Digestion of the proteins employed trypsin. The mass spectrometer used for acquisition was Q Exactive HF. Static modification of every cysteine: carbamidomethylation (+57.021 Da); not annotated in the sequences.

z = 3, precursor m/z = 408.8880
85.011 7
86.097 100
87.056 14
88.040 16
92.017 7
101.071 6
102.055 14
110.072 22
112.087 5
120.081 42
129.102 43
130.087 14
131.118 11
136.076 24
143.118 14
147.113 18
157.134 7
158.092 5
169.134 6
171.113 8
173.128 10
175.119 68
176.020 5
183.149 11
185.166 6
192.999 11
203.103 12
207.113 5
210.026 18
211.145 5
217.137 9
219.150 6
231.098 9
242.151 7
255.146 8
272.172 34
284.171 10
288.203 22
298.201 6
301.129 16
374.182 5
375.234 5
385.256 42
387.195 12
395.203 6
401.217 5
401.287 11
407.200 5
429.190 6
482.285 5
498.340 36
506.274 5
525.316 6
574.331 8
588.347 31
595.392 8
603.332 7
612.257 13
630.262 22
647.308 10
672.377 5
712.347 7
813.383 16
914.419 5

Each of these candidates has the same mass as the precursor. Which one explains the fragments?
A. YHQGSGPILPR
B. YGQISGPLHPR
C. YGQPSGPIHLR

A

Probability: 99%
Fragment annotation:
175.119 y1
272.172 y2
385.256 y3
498.340 y4
595.392 y5
298.201 y5++
301.129 b2
429.190 b3
630.262 b6
158.092 y1-NH3
255.146 y2-NH3
612.257 b6-H2O
183.149 internal PI-CO
211.145 internal PI
86.097 Imm-L/I
101.071 Imm-Q
110.072 Imm-H
112.087 Imm-R-NH3
136.076 Imm-Y